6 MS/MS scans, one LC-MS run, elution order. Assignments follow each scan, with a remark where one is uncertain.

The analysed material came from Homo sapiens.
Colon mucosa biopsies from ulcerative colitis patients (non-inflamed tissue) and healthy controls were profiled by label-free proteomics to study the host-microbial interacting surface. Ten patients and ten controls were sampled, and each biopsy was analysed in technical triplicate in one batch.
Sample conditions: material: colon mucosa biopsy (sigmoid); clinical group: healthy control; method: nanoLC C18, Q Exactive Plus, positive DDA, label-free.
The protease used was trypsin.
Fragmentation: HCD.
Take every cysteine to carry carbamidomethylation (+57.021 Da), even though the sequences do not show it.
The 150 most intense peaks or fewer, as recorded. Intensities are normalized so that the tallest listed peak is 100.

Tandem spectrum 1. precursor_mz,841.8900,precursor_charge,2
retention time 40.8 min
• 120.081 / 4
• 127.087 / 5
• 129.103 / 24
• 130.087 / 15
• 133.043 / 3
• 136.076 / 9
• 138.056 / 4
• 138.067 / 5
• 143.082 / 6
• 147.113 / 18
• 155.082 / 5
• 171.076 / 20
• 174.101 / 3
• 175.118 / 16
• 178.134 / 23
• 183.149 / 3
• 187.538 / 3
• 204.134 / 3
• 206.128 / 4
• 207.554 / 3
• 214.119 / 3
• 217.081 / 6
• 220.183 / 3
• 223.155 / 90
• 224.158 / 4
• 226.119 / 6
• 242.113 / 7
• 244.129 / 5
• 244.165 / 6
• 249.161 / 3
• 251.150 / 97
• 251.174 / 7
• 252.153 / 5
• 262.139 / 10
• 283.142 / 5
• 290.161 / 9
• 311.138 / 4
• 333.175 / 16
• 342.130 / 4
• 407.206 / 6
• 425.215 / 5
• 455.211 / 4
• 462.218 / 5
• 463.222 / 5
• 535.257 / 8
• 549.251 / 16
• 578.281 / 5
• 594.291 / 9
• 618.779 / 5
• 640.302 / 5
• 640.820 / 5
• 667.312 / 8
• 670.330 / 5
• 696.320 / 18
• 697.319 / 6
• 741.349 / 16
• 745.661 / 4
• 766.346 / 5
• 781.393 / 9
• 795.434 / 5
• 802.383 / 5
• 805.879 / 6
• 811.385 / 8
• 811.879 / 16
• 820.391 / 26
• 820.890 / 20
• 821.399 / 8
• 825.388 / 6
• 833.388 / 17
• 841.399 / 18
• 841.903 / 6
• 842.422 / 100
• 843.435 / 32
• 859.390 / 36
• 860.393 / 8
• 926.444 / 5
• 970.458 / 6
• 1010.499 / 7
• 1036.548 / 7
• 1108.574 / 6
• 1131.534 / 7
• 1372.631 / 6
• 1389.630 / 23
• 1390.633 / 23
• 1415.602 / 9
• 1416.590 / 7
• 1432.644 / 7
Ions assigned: 147.113 is y_1 | 262.139 is y_2 | 333.175 is y_3 | 462.218 is y_4 | 549.251 is y_5 | 696.320 is y_6 | 859.390 is y_7 | 1432.644 is y_12 | 251.150 is b_2 | 425.215 is b_4 | 667.312 is b_6 | 129.103 is y_1-H2O | 130.087 is y_1-NH3 | 244.129 is y_2-H2O | 1415.602 is y_12-NH3 | 407.206 is b_4-H2O | 535.257 is b_5-H2O | 223.155 is a_2 | 833.388 is precursor-NH3^2+ | 217.081 is int SE | 283.142 is int YF-CO | 311.138 is int YF | 120.081 is Imm-F | 136.076 is Imm-Y | 224.158 is a_2 isotope | 252.153 is b_2 isotope | 697.319 is y_6 isotope | 860.393 is y_7 isotope
Call: HLSSQNR[+0.9840]YFSEADK - 0.75; else HLSSQN[+0.9840]RYFSEADK - 0.10; else HLSSQ[+0.9840]NRYFSEADK - 0.10

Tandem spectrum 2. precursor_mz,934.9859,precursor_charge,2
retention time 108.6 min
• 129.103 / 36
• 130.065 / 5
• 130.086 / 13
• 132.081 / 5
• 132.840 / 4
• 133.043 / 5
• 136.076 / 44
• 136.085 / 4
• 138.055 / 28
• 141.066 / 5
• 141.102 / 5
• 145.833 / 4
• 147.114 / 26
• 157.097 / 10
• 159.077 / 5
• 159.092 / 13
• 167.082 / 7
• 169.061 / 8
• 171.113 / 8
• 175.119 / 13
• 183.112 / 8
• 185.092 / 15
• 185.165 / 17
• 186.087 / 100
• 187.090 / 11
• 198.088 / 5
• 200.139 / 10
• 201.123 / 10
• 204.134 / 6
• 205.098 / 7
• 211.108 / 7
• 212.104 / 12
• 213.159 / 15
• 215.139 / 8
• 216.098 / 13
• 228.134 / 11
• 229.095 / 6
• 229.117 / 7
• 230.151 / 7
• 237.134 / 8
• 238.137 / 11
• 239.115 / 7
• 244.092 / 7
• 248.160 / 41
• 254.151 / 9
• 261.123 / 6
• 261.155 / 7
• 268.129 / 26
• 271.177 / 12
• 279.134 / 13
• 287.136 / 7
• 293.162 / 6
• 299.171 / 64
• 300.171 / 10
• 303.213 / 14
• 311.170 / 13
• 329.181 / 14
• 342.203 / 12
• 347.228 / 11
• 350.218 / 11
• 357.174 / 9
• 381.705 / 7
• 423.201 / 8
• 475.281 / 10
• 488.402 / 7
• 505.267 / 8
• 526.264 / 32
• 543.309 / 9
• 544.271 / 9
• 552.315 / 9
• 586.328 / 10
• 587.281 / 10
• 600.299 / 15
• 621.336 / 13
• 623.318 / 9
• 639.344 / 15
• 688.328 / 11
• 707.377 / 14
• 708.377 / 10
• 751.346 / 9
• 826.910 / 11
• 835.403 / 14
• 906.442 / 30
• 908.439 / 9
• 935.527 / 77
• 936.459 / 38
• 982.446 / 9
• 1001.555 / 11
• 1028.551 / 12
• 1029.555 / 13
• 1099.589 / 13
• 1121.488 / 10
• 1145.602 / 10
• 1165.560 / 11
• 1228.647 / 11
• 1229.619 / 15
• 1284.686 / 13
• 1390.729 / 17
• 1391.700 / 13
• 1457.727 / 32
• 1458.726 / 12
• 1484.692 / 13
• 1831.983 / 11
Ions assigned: 147.114 is y_1 | 248.160 is y_2 | 347.228 is y_3 | 475.281 is y_4 | 707.377 is y_6 | 1028.551 is y_9 | 1099.589 is y_10 | 1228.647 is y_11 | 1457.727 is y_13 | 186.087 is b_2 | 299.171 is b_3 | 129.103 is y_1-H2O | 130.086 is y_1-NH3 | 230.151 is y_2-H2O | 169.061 is b_2-NH3 | 623.318 is b_6-H2O | 271.177 is a_3 | 311.170 is int QVT-H2O | 329.181 is int QVT | 187.090 is b_2 isotope | 300.171 is b_3 isotope | 708.377 is y_6 isotope | 1029.555 is y_9 isotope | 1458.726 is y_13 isotope
Call: ANLLNN[+0.9840]EAHAITMQVTK - 0.35; else ANLLNNEAHAITMQVTK selected as M+1 - 0.35; else ANLLN[+0.9840]NEAHAITMQVTK - 0.30

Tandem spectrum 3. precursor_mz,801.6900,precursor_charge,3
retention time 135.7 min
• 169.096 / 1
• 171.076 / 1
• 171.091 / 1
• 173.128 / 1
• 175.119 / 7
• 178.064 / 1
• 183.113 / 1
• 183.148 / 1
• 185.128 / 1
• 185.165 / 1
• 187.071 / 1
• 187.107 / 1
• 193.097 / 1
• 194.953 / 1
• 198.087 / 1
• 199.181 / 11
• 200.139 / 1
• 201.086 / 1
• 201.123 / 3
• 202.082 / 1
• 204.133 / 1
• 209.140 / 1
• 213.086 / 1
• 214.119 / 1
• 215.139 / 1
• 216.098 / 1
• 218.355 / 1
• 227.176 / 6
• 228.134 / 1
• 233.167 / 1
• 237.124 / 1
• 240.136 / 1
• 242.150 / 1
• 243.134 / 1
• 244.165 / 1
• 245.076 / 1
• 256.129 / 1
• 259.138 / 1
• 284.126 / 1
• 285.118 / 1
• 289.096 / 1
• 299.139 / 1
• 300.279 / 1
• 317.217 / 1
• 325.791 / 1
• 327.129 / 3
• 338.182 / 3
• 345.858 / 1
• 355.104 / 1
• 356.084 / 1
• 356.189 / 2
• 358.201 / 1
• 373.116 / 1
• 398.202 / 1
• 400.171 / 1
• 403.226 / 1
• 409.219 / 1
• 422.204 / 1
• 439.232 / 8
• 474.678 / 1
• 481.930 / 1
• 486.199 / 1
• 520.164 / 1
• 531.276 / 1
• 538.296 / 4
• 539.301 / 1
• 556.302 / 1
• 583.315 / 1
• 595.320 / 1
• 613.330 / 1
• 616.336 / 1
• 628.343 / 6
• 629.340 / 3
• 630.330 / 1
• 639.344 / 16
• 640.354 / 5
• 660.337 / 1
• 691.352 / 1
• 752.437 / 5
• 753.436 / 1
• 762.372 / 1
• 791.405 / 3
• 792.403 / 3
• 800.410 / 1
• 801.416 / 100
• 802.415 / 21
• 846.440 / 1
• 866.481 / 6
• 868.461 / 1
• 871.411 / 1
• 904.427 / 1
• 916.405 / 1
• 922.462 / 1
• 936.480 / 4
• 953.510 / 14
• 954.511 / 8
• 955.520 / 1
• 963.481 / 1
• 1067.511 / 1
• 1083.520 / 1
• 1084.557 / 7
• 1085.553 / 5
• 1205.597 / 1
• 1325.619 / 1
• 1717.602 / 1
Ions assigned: 175.119 is y_1 | 338.182 is y_2 | 439.232 is y_3 | 538.296 is y_4 | 639.344 is y_5 | 752.437 is y_6 | 866.481 is y_7 | 953.510 is y_8 | 1084.557 is y_9 | 227.176 is b_2 | 556.302 is b_5 | 916.405 is b_8 | 422.204 is y_3-NH3 | 936.480 is y_8-NH3 | 1067.511 is y_9-NH3 | 199.181 is a_2 | 173.128 is int TV-CO | 183.113 is int TV-H2O | 200.139 is int NI-CO | 201.086 is int EA | 201.123 is int TV | 202.082 is int SN | 215.139 is int IT | 228.134 is int NI | 243.134 is int IE | 245.076 is int ED | 289.096 is int CQ | 539.301 is y_4 isotope | 753.436 is y_6 isotope | 954.511 is y_8 isotope | 955.520 is y_8 2nd isotope | 1085.553 is y_9 isotope
Call: LIEAEDNMN[+0.9840]CQMSNITVTYR - 0.60; else LIEAEDNMNCQ[+0.9840]MSNITVTYR - 0.20; else LIEAEDN[+0.9840]MNCQMSNITVTYR - 0.10; else LIEAEDNMNCQMSNITVTYR selected as M+1 - 0.05

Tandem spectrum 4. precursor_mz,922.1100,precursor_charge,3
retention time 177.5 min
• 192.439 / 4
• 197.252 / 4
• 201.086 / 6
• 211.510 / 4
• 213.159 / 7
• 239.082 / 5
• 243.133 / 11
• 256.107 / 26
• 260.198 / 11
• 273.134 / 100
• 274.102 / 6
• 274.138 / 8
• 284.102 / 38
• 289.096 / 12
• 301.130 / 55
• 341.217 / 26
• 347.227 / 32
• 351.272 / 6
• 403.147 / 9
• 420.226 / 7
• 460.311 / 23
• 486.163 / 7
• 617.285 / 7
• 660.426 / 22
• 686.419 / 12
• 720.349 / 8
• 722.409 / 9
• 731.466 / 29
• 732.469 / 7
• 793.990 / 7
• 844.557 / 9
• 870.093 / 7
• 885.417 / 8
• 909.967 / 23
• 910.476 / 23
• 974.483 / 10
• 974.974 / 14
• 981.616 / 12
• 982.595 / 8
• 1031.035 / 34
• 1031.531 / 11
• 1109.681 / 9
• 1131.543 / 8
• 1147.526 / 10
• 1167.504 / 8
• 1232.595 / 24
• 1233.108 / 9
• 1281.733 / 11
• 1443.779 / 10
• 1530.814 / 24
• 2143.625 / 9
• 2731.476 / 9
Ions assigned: 260.198 is y_2 | 347.227 is y_3 | 460.311 is y_4 | 660.426 is y_6 | 731.466 is y_7 | 844.557 is y_8 | 981.616 is y_9 | 1109.681 is y_11 | 1443.779 is y_14 | 722.409 is y_14^2+ | 1530.814 is y_15 | 909.967 is y_17^2+ | 974.483 is y_18^2+ | 1031.035 is y_19^2+ | 301.130 is b_2 | 284.102 is b_2-NH3 | 486.163 is b_4-NH3 | 273.134 is a_2 | 201.086 is int AE | 243.133 is int EL | 274.102 is int SDA | 289.096 is int CQ | 403.147 is int SDAE | 274.138 is a_2 isotope | 732.469 is y_7 isotope | 910.476 is y_17^2+ isotope | 1031.531 is y_19^2+ isotope
Call: NWSDAELECQSYGNGAHLASILSLK selected as M+1 - 0.90
Share of listed intensity explained: 69%; Bond coverage: 14 of 24

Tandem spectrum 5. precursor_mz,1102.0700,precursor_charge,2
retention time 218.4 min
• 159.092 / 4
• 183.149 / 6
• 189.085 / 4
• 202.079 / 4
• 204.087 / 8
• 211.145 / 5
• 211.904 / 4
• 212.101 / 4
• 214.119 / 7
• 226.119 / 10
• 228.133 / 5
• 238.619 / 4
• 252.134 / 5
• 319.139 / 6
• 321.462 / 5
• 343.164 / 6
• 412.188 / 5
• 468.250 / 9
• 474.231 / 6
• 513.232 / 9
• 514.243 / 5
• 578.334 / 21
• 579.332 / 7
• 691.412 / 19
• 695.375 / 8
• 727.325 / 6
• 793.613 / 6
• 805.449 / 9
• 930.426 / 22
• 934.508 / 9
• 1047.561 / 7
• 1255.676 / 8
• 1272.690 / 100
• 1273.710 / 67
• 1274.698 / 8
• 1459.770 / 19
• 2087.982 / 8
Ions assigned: 578.334 is y_5 | 691.412 is y_6 | 805.449 is y_7 | 934.508 is y_8 | 1272.690 is y_11 | 214.119 is b_2 | 343.164 is b_3 | 930.426 is b_8 | 1255.676 is y_11-NH3 | 412.188 is b_4-H2O | 727.325 is b_7-NH3 | 226.119 is int PQ | 228.133 is int LN | 319.139 is int GNF | 695.375 is int PQLENI | 159.092 is Imm-W | 579.332 is y_5 isotope
Call: VNESSLNWPQLENIGNFIK selected as M+1 - 0.90
Share of listed intensity explained: 57%; Bond coverage: 7 of 18

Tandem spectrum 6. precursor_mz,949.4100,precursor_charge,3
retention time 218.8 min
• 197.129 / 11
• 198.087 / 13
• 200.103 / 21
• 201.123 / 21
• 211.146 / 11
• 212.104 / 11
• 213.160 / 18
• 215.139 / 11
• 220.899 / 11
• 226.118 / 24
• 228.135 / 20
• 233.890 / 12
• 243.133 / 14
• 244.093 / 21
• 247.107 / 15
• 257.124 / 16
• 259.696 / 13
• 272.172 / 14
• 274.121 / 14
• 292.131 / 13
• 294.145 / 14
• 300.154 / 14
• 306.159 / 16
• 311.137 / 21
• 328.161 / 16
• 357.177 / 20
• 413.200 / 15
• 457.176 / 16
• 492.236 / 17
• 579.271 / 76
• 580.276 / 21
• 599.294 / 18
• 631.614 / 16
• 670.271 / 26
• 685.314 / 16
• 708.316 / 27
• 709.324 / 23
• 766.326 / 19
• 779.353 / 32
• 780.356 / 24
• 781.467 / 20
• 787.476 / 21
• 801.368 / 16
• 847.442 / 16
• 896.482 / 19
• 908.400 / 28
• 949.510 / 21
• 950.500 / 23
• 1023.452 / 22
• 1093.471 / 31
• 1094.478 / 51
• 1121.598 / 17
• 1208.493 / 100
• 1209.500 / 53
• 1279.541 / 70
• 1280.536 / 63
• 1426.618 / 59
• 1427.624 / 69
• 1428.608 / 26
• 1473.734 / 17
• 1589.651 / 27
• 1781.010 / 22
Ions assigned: 306.159 is y_2 | 492.236 is y_3 | 579.271 is y_4 | 708.316 is y_5 | 779.353 is y_6 | 908.400 is y_7 | 1093.471 is y_9 | 1208.493 is y_10 | 1279.541 is y_11 | 1426.618 is y_12 | 1589.651 is y_13 | 1023.452 is y_17^2+ | 244.093 is b_2 | 357.177 is b_3 | 801.368 is b_7 | 670.271 is b_6-H2O | 200.103 is int QA | 201.123 is int SL | 215.139 is int LE-CO | 243.133 is int LE | 274.121 is int SW | 292.131 is int QY | 311.137 is int YF | 580.276 is y_4 isotope | 709.324 is y_5 isotope | 780.356 is y_6 isotope | 1209.500 is y_10 isotope | 1280.536 is y_11 isotope | 1427.624 is y_12 isotope
Call: QDLEDSLQAQ[+0.9840]QYFADANEAESWMR - 0.35; else QDLEDSLQ[+0.9840]AQQYFADANEAESWMR - 0.25; else QDLEDSLQAQQ[+0.9840]YFADANEAESWMR - 0.25; else QDLEDSLQAQQYFADANEAESWMR selected as M+1 - 0.10